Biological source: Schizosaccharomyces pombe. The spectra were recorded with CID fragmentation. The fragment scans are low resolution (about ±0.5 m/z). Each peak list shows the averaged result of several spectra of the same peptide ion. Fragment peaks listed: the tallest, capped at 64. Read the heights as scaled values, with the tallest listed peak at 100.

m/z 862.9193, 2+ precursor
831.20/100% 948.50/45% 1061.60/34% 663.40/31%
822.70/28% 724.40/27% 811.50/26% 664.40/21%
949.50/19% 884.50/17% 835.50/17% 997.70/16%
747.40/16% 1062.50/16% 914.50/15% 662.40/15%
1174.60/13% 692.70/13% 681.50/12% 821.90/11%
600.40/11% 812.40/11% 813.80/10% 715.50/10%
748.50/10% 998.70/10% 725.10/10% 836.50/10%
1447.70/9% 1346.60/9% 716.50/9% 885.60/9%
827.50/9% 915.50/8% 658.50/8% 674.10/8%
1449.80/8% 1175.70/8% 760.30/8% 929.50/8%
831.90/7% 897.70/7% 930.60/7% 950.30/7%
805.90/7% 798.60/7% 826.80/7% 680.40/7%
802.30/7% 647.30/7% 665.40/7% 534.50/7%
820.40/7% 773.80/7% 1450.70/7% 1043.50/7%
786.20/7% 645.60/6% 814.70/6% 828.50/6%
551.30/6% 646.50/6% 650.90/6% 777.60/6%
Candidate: NYTGDILHFGM[Oxidation]ALEK
Confidence: almost certain
Formula: C77H117N19O24S
Monoisotopic mass: 1723.8240 Da
Bond coverage: 9 of 14
Protein: Dihydroxyacetone kinase 1 (dak1, O13902)
Assignments:
831.20/100%(unknown) 948.50/45%(y8) 1061.60/34%(y9) 663.40/31%(unknown)
822.70/28%(unknown) 724.40/27%(y13^2) 811.50/26%(y7) 664.40/21%(y6 or b6)
949.50/19%(y8+i) 884.50/17%(unknown) 835.50/17%(unknown) 997.70/16%(unknown)
747.40/16%(unknown) 1062.50/16%(y9+i) 914.50/15%(b8) 662.40/15%(unknown)
1174.60/13%(y10) 692.70/13%(unknown) 681.50/12%(unknown) 821.90/11%(unknown)
600.40/11%(unknown) 812.40/11%(y7+i) 813.80/10%(unknown) 715.50/10%(unknown)
748.50/10%(unknown) 998.70/10%(unknown) 725.10/10%(unknown) 836.50/10%(unknown)
1447.70/9%(y13) 1346.60/9%(y12) 716.50/9%(unknown) 885.60/9%(unknown)
827.50/9%(unknown) 915.50/8%(b8+i) 658.50/8%(unknown) 674.10/8%(y12^2)
1449.80/8%(b13) 1175.70/8%(y10+i) 760.30/8%(unknown) 929.50/8%(unknown)
831.90/7%(unknown) 897.70/7%(unknown) 930.60/7%(unknown) 950.30/7%(unknown)
805.90/7%(y14^2) 798.60/7%(unknown) 826.80/7%(unknown) 680.40/7%(unknown)
802.30/7%(unknown) 647.30/7%(b6-NH3) 665.40/7%(unknown) 534.50/7%(unknown)
820.40/7%(unknown) 773.80/7%(unknown) 1450.70/7%(b13+i) 1043.50/7%(unknown)
786.20/7%(unknown) 645.60/6%(y11^2) 814.70/6%(unknown) 828.50/6%(unknown)
551.30/6%(b5) 646.50/6%(unknown) 650.90/6%(unknown) 777.60/6%(unknown)